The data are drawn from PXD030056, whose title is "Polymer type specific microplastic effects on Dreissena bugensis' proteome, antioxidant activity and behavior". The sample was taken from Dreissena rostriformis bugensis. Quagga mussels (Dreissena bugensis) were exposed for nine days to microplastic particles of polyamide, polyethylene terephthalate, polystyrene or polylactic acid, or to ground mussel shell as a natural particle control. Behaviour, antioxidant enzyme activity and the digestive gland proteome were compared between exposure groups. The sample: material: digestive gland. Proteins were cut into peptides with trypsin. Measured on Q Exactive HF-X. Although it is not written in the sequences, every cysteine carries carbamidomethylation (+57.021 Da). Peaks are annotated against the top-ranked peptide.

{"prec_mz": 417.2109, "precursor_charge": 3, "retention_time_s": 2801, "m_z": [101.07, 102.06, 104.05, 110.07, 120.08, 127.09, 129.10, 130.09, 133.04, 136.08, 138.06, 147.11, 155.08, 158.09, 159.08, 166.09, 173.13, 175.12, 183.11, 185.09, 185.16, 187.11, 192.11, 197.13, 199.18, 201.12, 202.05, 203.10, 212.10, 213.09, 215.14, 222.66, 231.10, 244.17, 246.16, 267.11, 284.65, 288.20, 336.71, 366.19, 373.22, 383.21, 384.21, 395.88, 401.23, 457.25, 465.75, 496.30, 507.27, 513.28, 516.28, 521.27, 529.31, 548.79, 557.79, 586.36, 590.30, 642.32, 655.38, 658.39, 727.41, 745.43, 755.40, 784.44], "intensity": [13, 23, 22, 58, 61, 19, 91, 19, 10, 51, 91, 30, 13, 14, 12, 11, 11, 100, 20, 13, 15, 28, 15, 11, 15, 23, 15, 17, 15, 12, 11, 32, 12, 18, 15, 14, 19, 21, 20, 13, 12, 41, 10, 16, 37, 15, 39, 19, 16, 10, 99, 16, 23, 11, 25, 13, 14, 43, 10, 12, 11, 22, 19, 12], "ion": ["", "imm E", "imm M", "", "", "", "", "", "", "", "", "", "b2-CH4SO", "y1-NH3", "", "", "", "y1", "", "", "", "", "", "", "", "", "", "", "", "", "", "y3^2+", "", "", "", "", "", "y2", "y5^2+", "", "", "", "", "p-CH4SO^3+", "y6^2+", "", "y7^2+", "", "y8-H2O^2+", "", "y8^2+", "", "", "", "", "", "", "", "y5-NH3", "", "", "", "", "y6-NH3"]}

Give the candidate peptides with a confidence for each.
AM[+15.9949]TEEIDRLR
Probability: 0.99

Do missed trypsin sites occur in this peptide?
1 found, after R8.

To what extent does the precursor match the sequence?
The expected m/z is 417.2117, making the error -1.9 ppm.